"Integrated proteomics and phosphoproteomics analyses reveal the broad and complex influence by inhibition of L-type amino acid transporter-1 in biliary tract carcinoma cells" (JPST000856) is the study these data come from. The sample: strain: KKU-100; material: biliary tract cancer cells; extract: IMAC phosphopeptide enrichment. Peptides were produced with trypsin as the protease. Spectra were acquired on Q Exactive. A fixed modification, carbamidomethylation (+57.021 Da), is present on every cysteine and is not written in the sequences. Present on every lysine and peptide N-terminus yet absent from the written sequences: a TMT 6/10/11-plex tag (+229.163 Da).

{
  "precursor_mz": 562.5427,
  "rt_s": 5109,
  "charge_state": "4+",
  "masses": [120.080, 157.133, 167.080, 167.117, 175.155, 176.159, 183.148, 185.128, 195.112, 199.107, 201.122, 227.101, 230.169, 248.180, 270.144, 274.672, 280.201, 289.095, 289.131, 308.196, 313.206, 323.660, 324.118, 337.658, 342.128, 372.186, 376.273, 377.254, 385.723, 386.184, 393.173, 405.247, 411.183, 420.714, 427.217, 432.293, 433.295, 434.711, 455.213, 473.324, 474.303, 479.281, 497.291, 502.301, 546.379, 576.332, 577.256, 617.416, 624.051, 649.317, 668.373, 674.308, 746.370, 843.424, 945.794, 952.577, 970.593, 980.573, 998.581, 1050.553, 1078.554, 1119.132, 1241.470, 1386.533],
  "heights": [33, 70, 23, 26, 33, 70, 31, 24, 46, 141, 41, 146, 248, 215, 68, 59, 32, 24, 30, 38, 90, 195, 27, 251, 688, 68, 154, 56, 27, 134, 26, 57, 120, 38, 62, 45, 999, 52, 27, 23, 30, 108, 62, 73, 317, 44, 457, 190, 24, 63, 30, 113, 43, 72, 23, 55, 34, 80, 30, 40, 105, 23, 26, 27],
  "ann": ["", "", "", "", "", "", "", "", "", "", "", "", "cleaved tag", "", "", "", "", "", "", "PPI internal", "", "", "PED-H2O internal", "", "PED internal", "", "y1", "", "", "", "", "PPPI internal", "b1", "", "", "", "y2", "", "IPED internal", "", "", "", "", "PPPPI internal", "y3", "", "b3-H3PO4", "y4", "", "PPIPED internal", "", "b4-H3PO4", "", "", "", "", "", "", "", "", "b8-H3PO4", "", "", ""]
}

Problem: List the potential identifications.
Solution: T(ph)PS(ph)PPPPIPEDIALGK 99%